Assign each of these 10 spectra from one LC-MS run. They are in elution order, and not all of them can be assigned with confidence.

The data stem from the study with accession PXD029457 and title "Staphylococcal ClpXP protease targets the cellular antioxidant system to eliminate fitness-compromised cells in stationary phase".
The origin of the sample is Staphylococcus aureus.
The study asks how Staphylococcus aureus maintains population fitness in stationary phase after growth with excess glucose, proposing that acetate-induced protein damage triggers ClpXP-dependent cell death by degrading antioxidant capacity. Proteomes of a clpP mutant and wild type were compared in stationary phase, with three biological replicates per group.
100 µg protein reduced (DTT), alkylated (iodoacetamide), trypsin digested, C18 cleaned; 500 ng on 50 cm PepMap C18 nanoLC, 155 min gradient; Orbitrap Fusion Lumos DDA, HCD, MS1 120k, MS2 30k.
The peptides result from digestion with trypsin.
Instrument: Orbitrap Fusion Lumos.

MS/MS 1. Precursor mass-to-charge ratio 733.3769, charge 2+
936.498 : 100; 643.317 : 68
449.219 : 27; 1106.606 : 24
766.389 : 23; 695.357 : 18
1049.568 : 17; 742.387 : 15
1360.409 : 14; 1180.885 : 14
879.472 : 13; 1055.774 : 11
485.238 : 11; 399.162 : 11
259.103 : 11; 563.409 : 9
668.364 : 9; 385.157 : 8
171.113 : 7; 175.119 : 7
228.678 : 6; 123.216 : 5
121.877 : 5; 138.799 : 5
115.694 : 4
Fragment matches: int GI = 171.113; b3 = 259.103; b5-H2O = 399.162; y4 = 449.219; y6 = 695.357; y7 = 766.389; y8 = 879.472; y9 = 936.498; y10 = 1049.568; y11 = 1106.606
Shortlist:
- SGNTGIGLAFVC(+57.02)AAK: 0.99
Modifications: carbamidomethylation on C12
Calculated monoisotopic mass: 1464.7395 Da
Bond coverage: 8 of 14
Taxon: Staphylococcus aureus

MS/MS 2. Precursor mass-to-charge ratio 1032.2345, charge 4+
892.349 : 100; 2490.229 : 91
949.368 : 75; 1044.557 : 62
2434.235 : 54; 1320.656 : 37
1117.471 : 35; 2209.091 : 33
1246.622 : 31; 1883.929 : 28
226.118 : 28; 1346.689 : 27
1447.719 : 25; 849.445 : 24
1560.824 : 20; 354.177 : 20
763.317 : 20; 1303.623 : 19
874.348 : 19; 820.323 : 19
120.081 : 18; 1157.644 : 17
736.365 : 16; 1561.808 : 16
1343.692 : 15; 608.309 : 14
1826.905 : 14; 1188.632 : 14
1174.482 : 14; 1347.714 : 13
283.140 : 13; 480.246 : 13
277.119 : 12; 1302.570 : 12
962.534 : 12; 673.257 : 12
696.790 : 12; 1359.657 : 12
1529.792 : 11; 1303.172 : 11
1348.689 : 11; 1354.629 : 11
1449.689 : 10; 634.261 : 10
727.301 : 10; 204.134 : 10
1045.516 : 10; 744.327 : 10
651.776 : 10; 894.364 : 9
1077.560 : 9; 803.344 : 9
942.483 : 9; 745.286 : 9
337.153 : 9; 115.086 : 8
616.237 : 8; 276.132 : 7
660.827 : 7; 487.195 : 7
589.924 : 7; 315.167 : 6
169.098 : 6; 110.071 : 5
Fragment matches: H immonium = 110.071; F immonium = 120.081; y2 = 204.134; int NPA = 283.140; y3-H2O = 315.167; int PQQ = 354.177; y4 = 480.246; int EHGY = 487.195; y5 = 608.309; b5 = 616.237; b11 2+ = 696.790; y6 = 736.365; b6-H2O = 745.286; b6 = 763.317; y7 = 849.445; b7-H2O = 874.348; b7 = 892.349; y16 2+ = 942.483; y8 = 962.534; b9 = 1117.471; y10 = 1188.632; y23 2+ = 1303.172; y12 = 1346.689; y13 = 1447.719; y14 = 1560.824; y16 = 1883.929; y19 = 2209.091
Shortlist:
- EEHGYFEPQQFENPANPEVH(+57.02)ELTTGPELLQQFEGK: 0.55
- EEHGYFEPQQFENPANPEVHE(+57.02)LTTGPELLQQFEGK: 0.10
Localization is not certain.

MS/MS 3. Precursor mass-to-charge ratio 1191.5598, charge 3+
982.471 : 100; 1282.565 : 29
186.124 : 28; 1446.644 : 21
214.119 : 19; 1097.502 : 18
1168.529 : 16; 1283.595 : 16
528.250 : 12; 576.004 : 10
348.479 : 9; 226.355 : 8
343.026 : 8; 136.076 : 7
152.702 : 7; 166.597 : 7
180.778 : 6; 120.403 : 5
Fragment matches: Y immonium = 136.076; a2 = 186.124; b2 = 214.119; b5 = 528.250; y8 = 982.471; y9 = 1097.502; y10 = 1168.529; y11 = 1282.565
Shortlist:
- NVADQIGATTHVGNVLSSDTFYNADPTFNDAW(+3.99)K: 0.35

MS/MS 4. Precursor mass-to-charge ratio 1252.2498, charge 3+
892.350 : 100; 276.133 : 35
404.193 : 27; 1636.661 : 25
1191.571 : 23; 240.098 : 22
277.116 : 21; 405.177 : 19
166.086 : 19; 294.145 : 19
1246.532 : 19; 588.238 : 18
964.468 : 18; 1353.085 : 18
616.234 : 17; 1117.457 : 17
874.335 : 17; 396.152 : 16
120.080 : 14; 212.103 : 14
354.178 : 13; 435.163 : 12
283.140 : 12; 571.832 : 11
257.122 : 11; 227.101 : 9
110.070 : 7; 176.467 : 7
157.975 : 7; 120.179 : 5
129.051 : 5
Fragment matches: H immonium = 110.070; F immonium = 120.080; y1 = 166.086; int NP = 212.103; int EP = 227.101; y2-H2O = 276.133; y2-NH3 = 277.116; int NPA = 283.140; y2 = 294.145; int PQQ = 354.178; b3 = 396.152; y3-H2O = 404.193; y3-NH3 = 405.177; b4-H2O = 435.163; a5 = 588.238; b5 = 616.234; b7-H2O = 874.335; b7 = 892.350; b9 = 1117.457; b21-NH3 2+ = 1246.532; b23-H2O 2+ = 1353.085
Shortlist:
- EEHGYFEPQQFENPANPEVHELTTGPELLQQF: 0.60

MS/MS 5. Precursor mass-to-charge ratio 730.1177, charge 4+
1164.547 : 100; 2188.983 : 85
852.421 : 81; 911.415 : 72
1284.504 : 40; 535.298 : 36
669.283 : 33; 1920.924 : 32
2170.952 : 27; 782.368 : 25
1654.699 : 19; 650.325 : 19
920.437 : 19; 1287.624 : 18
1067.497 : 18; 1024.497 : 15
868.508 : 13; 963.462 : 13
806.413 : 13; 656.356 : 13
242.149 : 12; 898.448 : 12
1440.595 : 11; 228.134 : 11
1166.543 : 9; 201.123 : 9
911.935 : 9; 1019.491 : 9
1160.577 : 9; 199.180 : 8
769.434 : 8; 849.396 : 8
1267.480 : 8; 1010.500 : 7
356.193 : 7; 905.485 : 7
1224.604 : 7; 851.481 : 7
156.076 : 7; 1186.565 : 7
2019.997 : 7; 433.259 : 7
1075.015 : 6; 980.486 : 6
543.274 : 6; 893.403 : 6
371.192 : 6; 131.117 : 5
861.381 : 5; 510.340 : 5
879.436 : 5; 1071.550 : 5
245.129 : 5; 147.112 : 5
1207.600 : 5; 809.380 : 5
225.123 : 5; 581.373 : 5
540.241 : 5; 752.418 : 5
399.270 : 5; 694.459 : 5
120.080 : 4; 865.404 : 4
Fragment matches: y1 = 147.112; b2-NH3 = 225.123; b2 = 242.149; b3 = 371.192; y4 = 510.340; y5 = 581.373; y6 = 694.459; b8 = 898.448; b9-NH3 = 980.486; y18 2+ = 1010.500; y9 = 1071.550; y19 2+ = 1075.015; y10 = 1186.565; y22 2+ = 1224.604; y11 = 1287.624; y17 = 1920.924; y18 = 2019.997
Shortlist:
- IQEVEGLEVVAVNDLTDDDM(+15.99)LAHLLK with a sodium ion in place of a proton (+21.982 Da); the site is not settled: 0.90

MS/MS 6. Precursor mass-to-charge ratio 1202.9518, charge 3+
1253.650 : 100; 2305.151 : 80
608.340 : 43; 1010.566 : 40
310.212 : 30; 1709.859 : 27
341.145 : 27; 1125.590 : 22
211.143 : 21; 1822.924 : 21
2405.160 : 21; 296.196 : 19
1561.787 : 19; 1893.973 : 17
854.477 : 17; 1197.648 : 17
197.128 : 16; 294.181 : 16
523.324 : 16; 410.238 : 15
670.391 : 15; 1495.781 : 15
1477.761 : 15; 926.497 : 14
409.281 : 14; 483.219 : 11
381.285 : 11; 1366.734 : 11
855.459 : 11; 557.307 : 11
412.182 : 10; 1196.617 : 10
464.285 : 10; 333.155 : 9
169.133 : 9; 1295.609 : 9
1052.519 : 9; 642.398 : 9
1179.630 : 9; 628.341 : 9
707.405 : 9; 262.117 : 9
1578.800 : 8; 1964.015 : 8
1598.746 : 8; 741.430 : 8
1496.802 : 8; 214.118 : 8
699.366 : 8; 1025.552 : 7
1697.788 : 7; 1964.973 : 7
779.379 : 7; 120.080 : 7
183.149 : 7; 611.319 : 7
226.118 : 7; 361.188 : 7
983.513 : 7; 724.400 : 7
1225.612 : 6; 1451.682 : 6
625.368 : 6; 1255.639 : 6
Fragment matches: -
Shortlist: no confident match

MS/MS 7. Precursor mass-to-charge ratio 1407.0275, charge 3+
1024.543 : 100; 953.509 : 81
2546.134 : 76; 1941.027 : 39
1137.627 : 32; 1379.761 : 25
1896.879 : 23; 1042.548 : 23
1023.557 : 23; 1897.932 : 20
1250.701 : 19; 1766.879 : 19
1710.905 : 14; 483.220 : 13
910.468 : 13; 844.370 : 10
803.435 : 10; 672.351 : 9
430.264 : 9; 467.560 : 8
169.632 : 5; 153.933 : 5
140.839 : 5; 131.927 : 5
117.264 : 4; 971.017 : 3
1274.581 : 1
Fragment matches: int PGDNV = 483.220; b9 = 910.468; y9 = 953.509; b10 = 1023.557; y10 = 1024.543; y11 = 1137.627; y12 = 1250.701; y13 = 1379.761; y16 = 1710.905; b17 = 1766.879; b18 = 1897.932
Shortlist:
- TTDVTGVVHLPEGTEMVMPGDNVEMTVELIAPIAIED(-18.01)GTR: 0.15
- TTDVTGVVHLPEGTEMVMPGDNVEMTVELIAPIAIEDGT(-18.01)R: 0.10
- TTDVTGVVHLPEGTEMVMPGDNVEMTVELIAPIAIE(-18.01)DGTR: 0.10
Localization is not certain.

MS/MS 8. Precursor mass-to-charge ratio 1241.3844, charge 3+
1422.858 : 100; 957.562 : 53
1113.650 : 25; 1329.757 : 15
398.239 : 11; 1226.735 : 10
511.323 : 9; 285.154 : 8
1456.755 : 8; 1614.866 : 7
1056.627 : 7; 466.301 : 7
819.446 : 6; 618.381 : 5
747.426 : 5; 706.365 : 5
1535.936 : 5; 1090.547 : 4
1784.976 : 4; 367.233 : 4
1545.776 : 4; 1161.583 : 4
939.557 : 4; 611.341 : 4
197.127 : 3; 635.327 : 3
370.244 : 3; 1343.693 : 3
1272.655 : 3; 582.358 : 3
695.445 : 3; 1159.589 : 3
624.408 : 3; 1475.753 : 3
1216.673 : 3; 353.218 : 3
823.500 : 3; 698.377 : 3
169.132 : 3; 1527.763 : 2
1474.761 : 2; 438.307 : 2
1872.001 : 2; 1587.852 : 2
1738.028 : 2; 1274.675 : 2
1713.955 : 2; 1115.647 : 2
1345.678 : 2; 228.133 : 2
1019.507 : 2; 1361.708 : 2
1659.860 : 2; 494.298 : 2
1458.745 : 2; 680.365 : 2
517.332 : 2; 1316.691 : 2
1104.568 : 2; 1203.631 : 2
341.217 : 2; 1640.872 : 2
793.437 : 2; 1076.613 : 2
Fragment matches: int PV-CO = 169.132; int PV = 197.127; int IN = 228.133; b3 = 285.154; int INI = 341.217; int PVIG = 367.233; a4 = 370.244; b4 = 398.239; int PVIGV = 466.301; b5-NH3 = 494.298; b5 = 511.323; y4 = 517.332; int PIETK(+42.01) = 611.341; y5 = 618.381; b6 = 624.408; b7 = 695.445; y6 = 747.426; b9 = 823.500; y8-H2O = 939.557; y8 = 957.562; y9 = 1056.627; y10 = 1113.650; b14 = 1216.673; y11 = 1226.735; b15 = 1329.757; y13 = 1422.858; y14 = 1535.936; b18 = 1614.866; b19 = 1713.955; y16 = 1738.028; b20 = 1784.976; b21 = 1872.001
Shortlist:
- GINIIIAGAGGAAHLPGMVASLTTLPVIGVPIETK(+42.01)SLK: 0.90
Modifications: acetylation on K35
Calculated monoisotopic mass: 3721.1216 Da
Bond coverage: 22 of 37
Taxon: Staphylococcus aureus

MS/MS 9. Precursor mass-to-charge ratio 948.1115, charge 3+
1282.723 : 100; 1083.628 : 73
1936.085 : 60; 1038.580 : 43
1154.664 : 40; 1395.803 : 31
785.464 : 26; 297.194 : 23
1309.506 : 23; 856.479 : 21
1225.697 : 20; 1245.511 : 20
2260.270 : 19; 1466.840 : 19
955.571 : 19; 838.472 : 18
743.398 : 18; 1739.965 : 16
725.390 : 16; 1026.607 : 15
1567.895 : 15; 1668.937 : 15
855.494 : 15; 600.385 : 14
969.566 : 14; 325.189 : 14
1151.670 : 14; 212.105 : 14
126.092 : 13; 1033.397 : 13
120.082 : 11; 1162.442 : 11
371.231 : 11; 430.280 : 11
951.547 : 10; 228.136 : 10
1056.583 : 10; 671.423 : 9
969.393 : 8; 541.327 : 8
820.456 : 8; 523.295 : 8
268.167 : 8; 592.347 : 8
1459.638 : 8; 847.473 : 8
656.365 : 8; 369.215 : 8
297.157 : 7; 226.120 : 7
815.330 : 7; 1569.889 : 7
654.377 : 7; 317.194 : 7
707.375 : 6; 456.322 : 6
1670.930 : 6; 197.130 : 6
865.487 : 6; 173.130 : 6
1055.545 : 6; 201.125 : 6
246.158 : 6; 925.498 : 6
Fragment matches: F immonium = 120.082; b3-H2O = 226.120; b4-H2O = 297.157; b8-H2O = 725.390; b8 = 743.398; y6 = 815.330; y8 = 1033.397; b11-H2O = 1055.545; y9 = 1162.442; y10-CH4SO = 1245.511; y10 = 1309.506; y12-CH4SO = 1459.638
Shortlist:
- AATALTDVTTQFVTIFESMDNEYM(+15.99)K: 0.55

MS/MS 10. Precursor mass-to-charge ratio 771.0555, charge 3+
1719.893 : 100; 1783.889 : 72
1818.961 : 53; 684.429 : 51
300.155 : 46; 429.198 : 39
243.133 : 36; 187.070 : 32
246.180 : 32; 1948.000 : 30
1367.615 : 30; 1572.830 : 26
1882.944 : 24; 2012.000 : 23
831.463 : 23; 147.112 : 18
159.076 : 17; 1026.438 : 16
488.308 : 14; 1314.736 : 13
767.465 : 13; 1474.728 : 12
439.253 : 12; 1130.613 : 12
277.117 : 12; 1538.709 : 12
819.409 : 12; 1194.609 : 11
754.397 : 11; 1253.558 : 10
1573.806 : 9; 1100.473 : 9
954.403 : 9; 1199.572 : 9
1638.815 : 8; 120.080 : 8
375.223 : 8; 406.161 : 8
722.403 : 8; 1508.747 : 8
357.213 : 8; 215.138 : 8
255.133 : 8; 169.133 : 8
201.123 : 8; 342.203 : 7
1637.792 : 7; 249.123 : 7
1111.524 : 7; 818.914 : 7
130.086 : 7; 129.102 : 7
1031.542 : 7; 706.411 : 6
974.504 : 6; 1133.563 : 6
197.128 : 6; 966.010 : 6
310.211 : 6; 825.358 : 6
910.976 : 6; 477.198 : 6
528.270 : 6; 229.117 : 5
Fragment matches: F immonium = 120.080; y1-H2O = 129.102; y1-NH3 = 130.086; y1 = 147.112; a2 = 159.076; int PV-CO = 169.133; b2 = 187.070; int PV = 197.128; int EV-CO = 201.123; int LE-CO = 215.138; int EV = 229.117; int LE = 243.133; y2 = 246.180; int FE-CO = 249.123; int FE = 277.117; b3 = 300.155; int PVL = 310.211; int LEV = 342.203; y3-H2O = 357.213; y3 = 375.223; b4 = 429.198; int PVLE = 439.253; y4 = 488.308; b5 = 528.270; y6 = 684.429; y13 2+ = 754.397; y7-CH4SO = 767.465; y14 2+ = 818.914; y14 2+ isotope = 819.409; y7 = 831.463; b9 = 1026.438; b11 = 1253.558; b12 = 1367.615; y14-CH4SO = 1572.830; y15-CH4SO = 1719.893; y15 = 1783.889; y16-CH4SO = 1818.961; y16 = 1882.944; y17-CH4SO = 1948.000; y17 = 2012.000
Shortlist:
- DALEVFEEAINNIM(+15.99)PVLEVK with a sodium ion in place of a proton (+21.982 Da); the site is not settled: 0.90
Taxon: Staphylococcus aureus